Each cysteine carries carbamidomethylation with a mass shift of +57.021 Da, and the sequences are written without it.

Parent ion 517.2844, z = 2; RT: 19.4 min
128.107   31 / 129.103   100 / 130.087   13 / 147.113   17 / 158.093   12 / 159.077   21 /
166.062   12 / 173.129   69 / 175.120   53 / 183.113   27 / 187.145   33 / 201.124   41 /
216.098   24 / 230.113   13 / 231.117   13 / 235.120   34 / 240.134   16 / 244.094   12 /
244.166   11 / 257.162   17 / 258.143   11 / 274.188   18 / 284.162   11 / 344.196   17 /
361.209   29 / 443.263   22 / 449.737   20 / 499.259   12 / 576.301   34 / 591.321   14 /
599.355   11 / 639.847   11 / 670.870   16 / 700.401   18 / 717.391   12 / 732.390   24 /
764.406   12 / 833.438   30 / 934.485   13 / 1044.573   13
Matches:
#1 VTTGVSQKVD (90%)
Modifications: none
Elemental formula: C43H76N12O17
Error: +8.8 ppm
Share of listed intensity explained: 35%
Precursor neutral mass: 1032.554 Da
Order taken from the database: G4-V5, S6-Q7, K8-D10
Assigned peaks: a2 = 173.129 | b2-H2O = 183.113 | b2 = 201.124 | b3-H2O = 284.162 | int SQK = 344.196 | y3 = 361.209 | int VSQK = 443.263 | y5 = 576.301 | y7 = 732.390 | y8 = 833.438 | y9 = 934.485

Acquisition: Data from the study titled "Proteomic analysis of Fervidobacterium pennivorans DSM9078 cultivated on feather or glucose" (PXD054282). Sample origin: Fervidobacterium pennivorans DSM 9078. Experimental condition: strain: DSM 9078; genome: CP003260. Digestion enzyme: trypsin. Instrument: Orbitrap Exploris 480.